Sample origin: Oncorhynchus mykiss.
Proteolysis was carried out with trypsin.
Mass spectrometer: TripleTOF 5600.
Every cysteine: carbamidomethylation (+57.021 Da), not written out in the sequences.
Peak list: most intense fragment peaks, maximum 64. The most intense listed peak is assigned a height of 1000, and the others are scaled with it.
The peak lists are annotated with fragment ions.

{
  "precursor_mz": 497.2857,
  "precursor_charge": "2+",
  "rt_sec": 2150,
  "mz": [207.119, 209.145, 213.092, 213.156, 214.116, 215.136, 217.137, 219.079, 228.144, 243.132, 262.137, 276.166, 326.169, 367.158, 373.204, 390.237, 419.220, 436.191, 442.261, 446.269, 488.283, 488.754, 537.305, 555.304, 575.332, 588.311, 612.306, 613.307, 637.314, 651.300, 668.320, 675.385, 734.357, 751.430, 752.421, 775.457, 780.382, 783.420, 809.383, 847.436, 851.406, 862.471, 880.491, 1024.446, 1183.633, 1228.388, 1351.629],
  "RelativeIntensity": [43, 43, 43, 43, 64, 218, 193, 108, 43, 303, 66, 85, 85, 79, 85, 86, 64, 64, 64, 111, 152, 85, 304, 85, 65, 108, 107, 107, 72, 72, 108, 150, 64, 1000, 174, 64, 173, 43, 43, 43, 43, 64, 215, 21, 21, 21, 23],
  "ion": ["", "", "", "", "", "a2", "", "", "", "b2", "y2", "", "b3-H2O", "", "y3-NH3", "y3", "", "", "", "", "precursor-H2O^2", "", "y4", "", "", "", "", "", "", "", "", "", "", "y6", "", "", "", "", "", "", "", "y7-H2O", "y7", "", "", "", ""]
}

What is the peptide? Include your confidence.
IETLFKDK, probability 0.98

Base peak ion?
The peak at m/z 751.430 is y6: the last 6 residues (TLFKDK), charge 1+.

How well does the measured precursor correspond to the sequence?
Theory gives m/z 497.2844; the error is then +2.6 ppm.

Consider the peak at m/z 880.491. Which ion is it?
m/z 880.491 represents y7, namely the last 7 residues (ETLFKDK), charge 1+.

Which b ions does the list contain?
b2.